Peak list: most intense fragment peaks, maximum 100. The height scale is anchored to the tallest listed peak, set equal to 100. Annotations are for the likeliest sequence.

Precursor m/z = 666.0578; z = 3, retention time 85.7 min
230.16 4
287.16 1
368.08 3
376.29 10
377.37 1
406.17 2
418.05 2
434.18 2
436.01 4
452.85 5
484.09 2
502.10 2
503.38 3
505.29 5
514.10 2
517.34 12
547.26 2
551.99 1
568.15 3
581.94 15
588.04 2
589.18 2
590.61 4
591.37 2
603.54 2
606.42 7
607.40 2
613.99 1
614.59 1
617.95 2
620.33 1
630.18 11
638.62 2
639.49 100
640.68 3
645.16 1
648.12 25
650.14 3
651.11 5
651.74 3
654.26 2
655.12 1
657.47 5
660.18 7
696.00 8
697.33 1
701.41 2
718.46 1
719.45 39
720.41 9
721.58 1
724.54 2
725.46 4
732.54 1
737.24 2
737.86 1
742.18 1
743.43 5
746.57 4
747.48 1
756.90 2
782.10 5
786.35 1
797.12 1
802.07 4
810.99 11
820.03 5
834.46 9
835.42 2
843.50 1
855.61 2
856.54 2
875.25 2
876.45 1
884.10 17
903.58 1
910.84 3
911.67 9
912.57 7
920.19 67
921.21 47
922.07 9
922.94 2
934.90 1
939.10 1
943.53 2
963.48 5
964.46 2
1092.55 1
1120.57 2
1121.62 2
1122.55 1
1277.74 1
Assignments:
m/z 376.29: y1
m/z 505.29: y2
m/z 606.42: y3
m/z 719.45: y4
m/z 834.46: y5
m/z 963.48: y6
m/z 725.46: y8(2+)
m/z 782.10: y9(2+)
m/z 855.61: y10(2+)
m/z 452.85: b4(2+)
m/z 517.34: b5(2+)
m/z 581.94: b6(2+)
m/z 639.49: b7(2+)
m/z 696.00: b8(2+)
m/z 746.57: b9(2+)
m/z 810.99: b10(2+)
m/z 701.41: y4-H2O
m/z 802.07: b10-H2O(2+)
m/z 406.17: a2
m/z 377.37: y1 isotope
m/z 607.40: y3 isotope
m/z 720.41: y4 isotope
m/z 835.42: y5 isotope
m/z 964.46: y6 isotope
Top candidate: [+229.1629]-GFLK[+229.1629]EEDLTEK[+229.1629] (prob. 0.99)
Mods: a TMT 6/10/11-plex tag on the N-terminus, a TMT 6/10/11-plex tag on K4 and a TMT 6/10/11-plex tag on K11
Chemical formula: C82[13C]12H153N16[15N]3O27
Calculated monoisotopic mass: 1995.1497 Da
Intensity explained: 45%
Cleavages seen: 10 of 10
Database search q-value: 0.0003
Protein's organism: Homo sapiens
Residues whose order the peaks leave open: none

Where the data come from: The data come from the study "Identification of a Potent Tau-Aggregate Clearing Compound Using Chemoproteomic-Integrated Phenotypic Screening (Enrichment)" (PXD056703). Species: Homo sapiens. Recorded for this sample: strain: SH-SY5Y; material: cell lysate; extract: streptavidin enrichment of probe-labelled proteins. Digestion was done with trypsin. Mass spectrometer Orbitrap Fusion Lumos, fragmentation CID. Fragment masses are of low resolution, good to about 0.5 m/z.